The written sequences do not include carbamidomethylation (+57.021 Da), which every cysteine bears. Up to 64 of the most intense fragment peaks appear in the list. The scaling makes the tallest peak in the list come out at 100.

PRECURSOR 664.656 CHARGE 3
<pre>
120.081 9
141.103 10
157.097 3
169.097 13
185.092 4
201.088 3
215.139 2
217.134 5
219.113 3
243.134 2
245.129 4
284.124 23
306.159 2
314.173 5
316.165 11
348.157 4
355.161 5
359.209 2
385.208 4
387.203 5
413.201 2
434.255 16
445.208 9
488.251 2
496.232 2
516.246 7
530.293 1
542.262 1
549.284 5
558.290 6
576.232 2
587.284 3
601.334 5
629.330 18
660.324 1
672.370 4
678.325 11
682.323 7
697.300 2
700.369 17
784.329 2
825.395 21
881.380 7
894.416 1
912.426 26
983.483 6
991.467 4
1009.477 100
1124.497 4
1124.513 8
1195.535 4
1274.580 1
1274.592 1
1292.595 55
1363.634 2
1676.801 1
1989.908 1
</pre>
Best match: APFAELAPADPSFEDMRK (98%)
Modified residues: none; Calculated mass: 1990.9459 Da; Neutral mass: 1990.946 Da; Residues the ladder does not order: A1-P2, M16-K18
Matched peaks: F immonium = 120.081; a2+ = 141.103; int PS-CO = 157.097; b2+ = 169.097; int PS = 185.092; int AE = 201.088; int EL-CO = 215.139; int PF-CO = 217.134; int FA = 219.113; int EL = 243.134; int PF = 245.129; int PAD = 284.124; int AEL = 314.173; b3+ = 316.165; int FAE = 348.157; int APAD = 355.161; a4+ = 359.209; int AELA = 385.208; b4+ = 387.203; y6++ = 413.201; y3+ = 434.255; int PFAE = 445.208; a5+ = 488.251; b5+ = 516.246; y4+ = 549.284; int PFAEL = 558.290; int PSFED = 576.232; a6+ = 601.334; b6+ = 629.330; a7+ = 672.370; y5+ = 678.325; y12++ = 682.323; b7+ = 700.369; y6+ = 825.395; y7-H2O+ = 894.416; y7+ = 912.426; b10+ = 983.483; y8-H2O+ = 991.467; y8+ = 1009.477; y9+ = 1124.497; y10+ = 1195.535; y11-H2O+ = 1274.580; y11+ = 1292.595; y12+ = 1363.634; y15+ = 1676.801

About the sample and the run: Species listed for the study: Spodoptera frugiperda and Trichoplusia ni. Recorded for this sample: strain: High Five; material: cells; extract: tryptic peptides, high pH reversed-phase prefractionated; method: MaxQuant Andromeda peak list, HCD FTMS. Cleavage enzyme: trypsin. Fragment peaks have been charge-reduced to 1+ wherever their charge could be determined.